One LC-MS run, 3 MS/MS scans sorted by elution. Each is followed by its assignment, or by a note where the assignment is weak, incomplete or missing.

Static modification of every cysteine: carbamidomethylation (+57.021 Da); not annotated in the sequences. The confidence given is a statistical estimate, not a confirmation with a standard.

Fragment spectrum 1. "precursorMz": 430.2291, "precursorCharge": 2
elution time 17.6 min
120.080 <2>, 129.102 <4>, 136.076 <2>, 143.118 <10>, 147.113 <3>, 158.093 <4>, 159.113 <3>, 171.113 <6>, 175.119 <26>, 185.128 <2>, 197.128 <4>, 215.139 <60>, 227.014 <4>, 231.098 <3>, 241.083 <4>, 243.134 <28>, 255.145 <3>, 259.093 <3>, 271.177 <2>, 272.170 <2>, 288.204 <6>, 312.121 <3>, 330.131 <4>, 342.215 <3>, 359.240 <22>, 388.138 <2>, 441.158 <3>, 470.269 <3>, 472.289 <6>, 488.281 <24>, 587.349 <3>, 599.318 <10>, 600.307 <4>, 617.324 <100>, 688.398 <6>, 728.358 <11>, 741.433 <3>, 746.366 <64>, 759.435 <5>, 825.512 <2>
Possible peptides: {"LEEEALR": "98%"}
PTMs: none
Elemental formula: C36H62N10O14
Calculated mass: 858.4447 Da
Intensity explained: 83%
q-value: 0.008
Protein's organism: Homo sapiens
Measured neutral mass: 858.444 Da
Residues whose order the peaks leave open: none
Annotation:
158.09 → y1-NH3
175.12 → y1
185.13 → internal AL
215.14 → a2
231.10 → internal EE-CO
241.08 → internal EE-H2O
243.13 → b2
259.09 → internal EE
271.18 → y2-NH3
288.20 → y2
312.12 → internal EEA-H2O
330.13 → internal EEA
342.22 → y3-NH3
359.24 → y3
470.27 → y4-H2O
488.28 → y4
599.32 → y5-H2O
617.32 → y5
728.36 → y6-H2O
746.37 → y6

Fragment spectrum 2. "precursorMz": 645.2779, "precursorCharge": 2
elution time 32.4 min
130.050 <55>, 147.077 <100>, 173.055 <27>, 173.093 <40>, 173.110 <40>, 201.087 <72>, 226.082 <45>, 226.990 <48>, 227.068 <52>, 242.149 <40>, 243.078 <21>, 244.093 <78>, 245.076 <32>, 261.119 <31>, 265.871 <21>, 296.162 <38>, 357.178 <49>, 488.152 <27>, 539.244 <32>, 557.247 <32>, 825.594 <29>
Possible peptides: {"EALQDVEDENQ": "90%"}
PTMs: none
Elemental formula: C51H80N14O25
Calculated mass: 1288.5419 Da
Intensity explained: 72%
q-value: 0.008
Protein's organism: Homo sapiens
Measured neutral mass: 1288.541 Da
Residues whose order the peaks leave open: E1-A2, L3-D5, V6-E9
Annotation:
130.05 → y1-NH3
147.08 → y1
173.09 → a2
201.09 → b2
227.07 → internal ED-H2O
242.15 → internal LQ
244.09 → y2-NH3
245.08 → internal ED
261.12 → y2
296.16 → b3-H2O
357.18 → internal LQD
539.24 → b5-H2O
557.25 → b5

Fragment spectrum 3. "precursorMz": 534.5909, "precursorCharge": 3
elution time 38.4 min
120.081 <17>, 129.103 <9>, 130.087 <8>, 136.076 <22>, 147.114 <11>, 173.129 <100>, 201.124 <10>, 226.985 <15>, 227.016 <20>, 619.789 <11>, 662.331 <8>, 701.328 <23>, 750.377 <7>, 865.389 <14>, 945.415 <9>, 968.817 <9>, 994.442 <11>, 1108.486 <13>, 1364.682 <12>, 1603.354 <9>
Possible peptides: unidentified
Measured neutral mass: 1600.751 Da

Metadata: The sample under study is from Homo sapiens. Enzyme used for proteolysis: trypsin. Instrument used: Orbitrap Exploris 480. Fragmentation used: HCD.